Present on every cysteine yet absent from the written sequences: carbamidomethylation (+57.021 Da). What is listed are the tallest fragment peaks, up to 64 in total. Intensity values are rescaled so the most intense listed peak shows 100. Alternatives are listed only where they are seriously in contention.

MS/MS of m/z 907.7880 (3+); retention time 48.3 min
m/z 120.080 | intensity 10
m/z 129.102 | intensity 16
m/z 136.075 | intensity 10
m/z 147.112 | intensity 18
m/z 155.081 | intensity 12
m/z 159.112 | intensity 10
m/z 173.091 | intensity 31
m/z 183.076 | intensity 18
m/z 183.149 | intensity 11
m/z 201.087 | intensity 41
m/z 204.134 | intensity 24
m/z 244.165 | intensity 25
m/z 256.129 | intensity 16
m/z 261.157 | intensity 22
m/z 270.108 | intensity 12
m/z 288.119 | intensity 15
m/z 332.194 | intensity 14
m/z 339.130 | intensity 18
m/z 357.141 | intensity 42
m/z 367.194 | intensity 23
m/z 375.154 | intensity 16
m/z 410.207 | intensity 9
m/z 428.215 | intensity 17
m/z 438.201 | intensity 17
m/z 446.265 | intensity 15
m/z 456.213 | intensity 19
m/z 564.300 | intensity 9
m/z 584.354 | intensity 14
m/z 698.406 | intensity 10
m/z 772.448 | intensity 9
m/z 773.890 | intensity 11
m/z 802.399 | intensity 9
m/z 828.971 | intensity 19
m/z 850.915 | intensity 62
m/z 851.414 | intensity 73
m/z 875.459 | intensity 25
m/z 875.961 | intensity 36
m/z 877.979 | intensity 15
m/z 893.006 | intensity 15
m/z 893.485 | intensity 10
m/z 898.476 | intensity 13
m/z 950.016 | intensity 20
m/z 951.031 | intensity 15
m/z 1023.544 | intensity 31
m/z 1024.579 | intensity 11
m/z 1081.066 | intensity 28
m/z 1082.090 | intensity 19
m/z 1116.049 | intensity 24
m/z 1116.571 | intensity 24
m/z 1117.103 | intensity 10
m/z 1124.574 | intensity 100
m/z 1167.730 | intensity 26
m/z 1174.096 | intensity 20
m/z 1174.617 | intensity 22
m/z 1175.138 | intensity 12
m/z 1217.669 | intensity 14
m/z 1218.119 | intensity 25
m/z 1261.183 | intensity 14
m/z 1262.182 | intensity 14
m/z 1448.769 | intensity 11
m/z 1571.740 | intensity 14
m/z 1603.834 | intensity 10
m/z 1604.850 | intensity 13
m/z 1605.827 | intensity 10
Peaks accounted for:
147.11	y1
261.16	y2
332.19	y3
584.35	y10^2+
698.41	y12^2+
828.97	y14^2+
950.02	y16^2+
1023.54	y17^2+
1081.07	y18^2+
1124.57	y19^2+
1174.10	y20^2+
201.09	b2
288.12	b3
375.15	b4
129.10	y1-H2O
1116.05	y19-NH3^2+
183.08	b2-H2O
270.11	b3-H2O
357.14	b4-H2O
456.21	b5-H2O
173.09	a2
428.22	EIAN internal
120.08	F immonium
Proposed sequence: EASSVSDFNQNFEVPNRIIEIANK
Match probability: 99%
Modified residues: none
Molecular formula: C118H185N33O41
Monoisotopic mass: 2720.3406 Da
Intensity explained: 43%
Protein's organism: Homo sapiens

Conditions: Taxon: Homo sapiens. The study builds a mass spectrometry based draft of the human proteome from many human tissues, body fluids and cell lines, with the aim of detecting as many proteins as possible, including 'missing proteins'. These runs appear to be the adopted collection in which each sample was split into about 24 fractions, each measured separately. Digestion enzyme: trypsin. Fragmented using HCD.